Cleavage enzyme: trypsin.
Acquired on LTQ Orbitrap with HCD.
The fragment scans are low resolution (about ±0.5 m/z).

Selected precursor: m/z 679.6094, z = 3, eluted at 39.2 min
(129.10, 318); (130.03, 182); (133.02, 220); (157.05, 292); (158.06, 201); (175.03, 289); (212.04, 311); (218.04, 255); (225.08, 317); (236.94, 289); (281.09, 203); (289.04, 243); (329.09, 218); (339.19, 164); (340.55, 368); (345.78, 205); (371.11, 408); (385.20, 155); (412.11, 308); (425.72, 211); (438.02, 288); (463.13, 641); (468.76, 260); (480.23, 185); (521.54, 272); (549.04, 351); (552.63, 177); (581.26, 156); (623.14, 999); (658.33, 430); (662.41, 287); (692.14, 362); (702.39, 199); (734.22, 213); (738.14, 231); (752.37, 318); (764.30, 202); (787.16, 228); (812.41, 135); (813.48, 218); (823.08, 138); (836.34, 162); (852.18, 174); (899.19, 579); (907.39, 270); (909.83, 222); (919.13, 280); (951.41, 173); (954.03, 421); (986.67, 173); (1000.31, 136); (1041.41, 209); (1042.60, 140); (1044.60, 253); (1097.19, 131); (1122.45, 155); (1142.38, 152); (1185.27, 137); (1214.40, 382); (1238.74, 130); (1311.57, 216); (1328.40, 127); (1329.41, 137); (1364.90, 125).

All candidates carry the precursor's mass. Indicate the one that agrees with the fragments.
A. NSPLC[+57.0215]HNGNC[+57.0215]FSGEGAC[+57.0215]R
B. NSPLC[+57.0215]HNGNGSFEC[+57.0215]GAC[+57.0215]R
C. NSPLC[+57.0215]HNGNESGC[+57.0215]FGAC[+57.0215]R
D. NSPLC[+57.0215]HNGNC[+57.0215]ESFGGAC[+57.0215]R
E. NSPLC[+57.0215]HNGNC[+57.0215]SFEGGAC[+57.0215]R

It is B, NSPLC[+57.0215]HNGNGSFEC[+57.0215]GAC[+57.0215]R. For the b and y ions, the match counts are 8 for A, 12 for B, 9 for C, 8 for D and 8 for E.

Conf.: confident, 99%
Fragment ions: 157.05 = y1-H2O | 175.03 = y1 | 281.09 = b3-H2O | 412.11 = b4 | 463.13 = y4 | 623.14 = y5 | 734.22 = y6-H2O | 752.37 = y6 | 813.48 = y14++ | 899.19 = y7 | 1214.40 = y11 | 1328.40 = y12